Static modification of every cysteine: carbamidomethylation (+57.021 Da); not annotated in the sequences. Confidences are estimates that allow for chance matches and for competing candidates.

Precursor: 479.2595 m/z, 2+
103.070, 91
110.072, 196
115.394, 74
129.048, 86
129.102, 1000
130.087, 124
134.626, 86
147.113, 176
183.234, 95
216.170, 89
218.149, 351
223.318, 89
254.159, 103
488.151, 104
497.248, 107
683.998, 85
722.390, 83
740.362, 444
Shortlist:
#1 RPQDKDAK: 99%
Elemental formula: C39H68N14O14; Monoisotopic mass: 956.5039 Da; Share of listed intensity explained: 68%; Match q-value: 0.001; Protein: Lon protease homolog, mitochondrial (LONP1, P36776); Precursor neutral mass: 956.504 Da
Peak annotations:
mz,ion
147.11,y1
218.15,y2
254.16,b2
497.25,b4
740.36,b6
129.10,y1-H2O
130.09,y1-NH3

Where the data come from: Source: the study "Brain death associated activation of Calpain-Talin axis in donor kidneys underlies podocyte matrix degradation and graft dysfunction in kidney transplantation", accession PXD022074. Sample origin: Homo sapiens. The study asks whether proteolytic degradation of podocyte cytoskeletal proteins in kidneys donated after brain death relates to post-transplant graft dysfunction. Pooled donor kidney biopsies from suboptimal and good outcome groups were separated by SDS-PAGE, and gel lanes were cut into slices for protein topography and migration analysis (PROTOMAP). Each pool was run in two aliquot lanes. Sample details: run type: fraction series; material: kidney cortex biopsy, pooled; fraction: gel slice 07. For digestion, trypsin was used. Instrument of acquisition: Q Exactive HF.